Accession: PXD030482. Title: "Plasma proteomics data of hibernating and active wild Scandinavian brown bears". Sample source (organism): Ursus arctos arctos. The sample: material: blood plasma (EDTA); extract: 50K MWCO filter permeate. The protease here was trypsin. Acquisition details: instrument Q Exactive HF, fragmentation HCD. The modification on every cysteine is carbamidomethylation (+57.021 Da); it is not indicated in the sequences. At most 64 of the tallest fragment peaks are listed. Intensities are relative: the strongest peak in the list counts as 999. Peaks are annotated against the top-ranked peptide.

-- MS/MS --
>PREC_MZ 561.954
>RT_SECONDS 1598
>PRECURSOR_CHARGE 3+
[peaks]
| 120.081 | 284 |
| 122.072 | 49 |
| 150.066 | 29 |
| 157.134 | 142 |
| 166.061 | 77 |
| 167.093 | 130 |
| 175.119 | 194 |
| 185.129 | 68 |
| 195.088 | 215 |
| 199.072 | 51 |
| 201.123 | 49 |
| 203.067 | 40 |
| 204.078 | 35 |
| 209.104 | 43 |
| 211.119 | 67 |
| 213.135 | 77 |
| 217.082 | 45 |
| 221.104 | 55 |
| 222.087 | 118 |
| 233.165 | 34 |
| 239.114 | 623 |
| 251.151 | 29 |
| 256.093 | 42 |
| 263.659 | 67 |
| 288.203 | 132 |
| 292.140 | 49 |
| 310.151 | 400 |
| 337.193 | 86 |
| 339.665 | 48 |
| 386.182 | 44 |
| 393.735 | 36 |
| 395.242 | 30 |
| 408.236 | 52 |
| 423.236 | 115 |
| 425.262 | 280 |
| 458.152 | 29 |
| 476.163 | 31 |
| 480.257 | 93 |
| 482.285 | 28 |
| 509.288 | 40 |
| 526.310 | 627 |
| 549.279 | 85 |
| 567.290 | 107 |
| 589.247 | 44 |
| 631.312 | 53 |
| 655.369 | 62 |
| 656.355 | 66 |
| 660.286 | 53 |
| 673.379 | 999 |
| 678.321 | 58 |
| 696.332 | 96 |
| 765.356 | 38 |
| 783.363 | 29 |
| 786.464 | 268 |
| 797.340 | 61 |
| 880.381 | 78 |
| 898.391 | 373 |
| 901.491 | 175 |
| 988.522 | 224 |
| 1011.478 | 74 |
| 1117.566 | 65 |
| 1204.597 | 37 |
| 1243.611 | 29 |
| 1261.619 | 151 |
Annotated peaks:
175.119: y1 +R
288.203: y2 +L
425.262: y3 +H
213.135: y3^2
526.310: y4 +T
263.659: y4^2
673.379: y5 +F
337.193: y5^2
786.464: y6 +I
393.735: y6^2
901.491: y7 +D
988.522: y8 +S
1117.566: y9 +E
1204.597: y10 +S
1261.619: y11 +G
631.312: y11^2
239.114: b2 +TH
310.151: b3 +A
423.236: b4 +L
480.257: b5 +G
567.290: b6 +S
696.332: b7 +E
783.363: b8 +S
898.391: b9 +D
1011.478: b10 +I
408.236: y3-NH3
509.288: y4-NH3
655.369: y5-H2O
656.355: y5-NH3
1243.611: y11-H2O
221.104: b2-H2O
292.140: b3-H2O
549.279: b6-H2O
678.321: b7-H2O
339.665: b7-H2O^2
765.356: b8-H2O
880.381: b9-H2O
211.119: a2
395.242: a4
157.134: int AL-CO
185.129: int AL
199.072: int SE-H2O
203.067: int SD
209.104: int HA
217.082: int SE
251.151: int HL
386.182: int FTH
120.081: imm. F
Assignment: THALGSESDIFTHLR 0.99
PTMs: none; Calculated mass: 1682.8376 Da; Bond coverage: 13 of 14; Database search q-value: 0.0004; Measured neutral mass: 1682.840 Da; Residues whose order the peaks leave open: T1-H2